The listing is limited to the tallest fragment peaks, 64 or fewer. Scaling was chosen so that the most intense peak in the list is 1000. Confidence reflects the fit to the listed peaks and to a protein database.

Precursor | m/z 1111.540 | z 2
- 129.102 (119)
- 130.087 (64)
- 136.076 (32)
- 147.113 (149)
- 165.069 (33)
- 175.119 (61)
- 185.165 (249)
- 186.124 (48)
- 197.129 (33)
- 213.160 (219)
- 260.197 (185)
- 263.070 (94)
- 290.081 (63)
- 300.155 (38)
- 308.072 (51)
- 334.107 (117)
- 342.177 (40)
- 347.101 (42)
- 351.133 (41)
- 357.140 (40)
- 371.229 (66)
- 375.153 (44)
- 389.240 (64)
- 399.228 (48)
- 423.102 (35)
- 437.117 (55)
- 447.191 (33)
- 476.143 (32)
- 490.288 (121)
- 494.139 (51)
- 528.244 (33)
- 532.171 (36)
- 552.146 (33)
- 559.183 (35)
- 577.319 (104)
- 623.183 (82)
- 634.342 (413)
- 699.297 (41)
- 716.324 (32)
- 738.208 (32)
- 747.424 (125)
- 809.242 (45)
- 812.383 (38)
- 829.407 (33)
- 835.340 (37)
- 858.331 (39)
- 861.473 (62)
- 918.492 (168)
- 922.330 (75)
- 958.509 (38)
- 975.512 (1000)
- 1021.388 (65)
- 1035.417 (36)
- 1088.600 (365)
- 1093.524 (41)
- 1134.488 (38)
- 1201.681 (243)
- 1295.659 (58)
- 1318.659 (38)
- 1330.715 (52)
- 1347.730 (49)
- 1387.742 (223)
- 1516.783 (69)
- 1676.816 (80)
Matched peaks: y1 +K at 147.113, y2 +I at 260.197, y3 +E at 389.240, y4 +T at 490.288, y5 +S at 577.319, y6 +G at 634.342, y7 +I at 747.424, y8 +N at 861.473, y9 +G at 918.492, y10 +G at 975.512, y11 +I at 1088.600, y12 +L at 1201.681, y13 +E at 1330.715, y14 +G at 1387.742, y15 +E at 1516.783, y16 +C(cam) at 1676.816, b2 +LV at 213.160, b4 +AD at 399.228, b7 +M(ox)C(cam)E at 835.340, b9 +GE at 1021.388, b10 +L at 1134.488, y1-18 at 129.102, y1-17 at 130.087, y3-18 at 371.229, b5-18 at 528.244, a2 at 185.165, internal DM(ox) at 263.070, internal C(cam)E at 290.081, internal GEL at 300.155, internal M(ox)C(cam) at 308.072, internal ADM(ox) at 334.107, internal IGGN at 342.177, internal C(cam)EG at 347.101, internal GSTE at 375.153, internal DM(ox)C(cam) at 423.102, internal M(ox)C(cam)E at 437.117, internal C(cam)EGE at 476.143, internal ADM(ox)C(cam) at 494.139, internal DM(ox)C(cam)E at 552.146
Sequence: LVADM(ox)C(cam)EGELIGGNIGSTEIK [secure]
PTMs: oxidation on M5 and carbamidomethylation on C6
Formula: C92H156N24O35S2
Calculated mass: 2221.0606 Da
Share of listed intensity explained: 83%
Bonds covered: 18 of 20
Neutral mass: 2221.065 Da
Order not fixed by the main ion series: L1-V2, A3-D4

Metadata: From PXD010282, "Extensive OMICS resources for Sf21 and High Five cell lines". Species listed for the study: Spodoptera frugiperda and Trichoplusia ni. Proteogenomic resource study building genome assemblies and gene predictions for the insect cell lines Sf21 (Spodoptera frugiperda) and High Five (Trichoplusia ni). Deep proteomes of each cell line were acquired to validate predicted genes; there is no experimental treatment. Experimental condition: strain: Sf21; material: cells; extract: tryptic peptides, high pH reversed-phase prefractionated; method: MaxQuant Andromeda peak list, HCD FTMS. Cleaved with trypsin. Where isotope peaks gave a fragment's charge, it was converted to its singly charged m/z.